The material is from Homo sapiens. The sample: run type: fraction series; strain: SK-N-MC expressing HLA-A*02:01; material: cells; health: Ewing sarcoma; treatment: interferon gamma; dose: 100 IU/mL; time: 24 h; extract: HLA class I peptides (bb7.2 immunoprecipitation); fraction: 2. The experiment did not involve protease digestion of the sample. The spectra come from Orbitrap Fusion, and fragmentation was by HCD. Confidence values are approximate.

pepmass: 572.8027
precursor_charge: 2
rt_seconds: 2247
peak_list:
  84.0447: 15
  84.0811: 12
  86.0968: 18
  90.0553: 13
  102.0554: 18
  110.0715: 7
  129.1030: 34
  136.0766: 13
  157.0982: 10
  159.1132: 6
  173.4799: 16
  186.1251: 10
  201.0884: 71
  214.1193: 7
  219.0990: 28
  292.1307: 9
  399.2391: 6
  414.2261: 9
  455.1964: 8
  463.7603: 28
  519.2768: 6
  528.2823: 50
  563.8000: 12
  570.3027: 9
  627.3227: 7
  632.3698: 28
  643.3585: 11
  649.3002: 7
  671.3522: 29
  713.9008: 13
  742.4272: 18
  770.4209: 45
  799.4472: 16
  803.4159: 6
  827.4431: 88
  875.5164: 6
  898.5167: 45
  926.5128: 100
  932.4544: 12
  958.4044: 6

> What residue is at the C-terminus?
Residue: alanine (A).

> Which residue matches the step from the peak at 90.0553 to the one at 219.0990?
Gap: 129.0437 | Match: glutamate (E) | Residue mass: 129.0426

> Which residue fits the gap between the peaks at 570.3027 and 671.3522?
Taking the difference yields 101.0495, in agreement with threonine (T), residue mass 101.0477.

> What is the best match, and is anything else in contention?
RLEGNTVGVEA 99%

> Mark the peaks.
90.0553 [y1+], 219.0990 [y2+], 399.2391 [b3+], 570.3027 [b5+], 671.3522 [b6+], 770.4209 [b7+], 827.4431 [b8+], 414.2261 [b8++], 926.5128 [b9+], 463.7603 [b9++], 528.2823 [b10++], 201.0884 [y2-H2O+], 519.2768 [b10-H2O++], 643.3585 [a6+], 742.4272 [a7+], 799.4472 [a8+], 898.5167 [a9+], 563.8000 [prec-H2O++], 129.1030 [VG-CO internal], 157.0982 [VG internal], 84.0447 [Imm-E-H2O], 86.0968 [Imm-L/I], 102.0554 [Imm-E]

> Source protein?
Ran GTPase-activating protein 1 (RANGAP1, P46060), residues 55 to 65.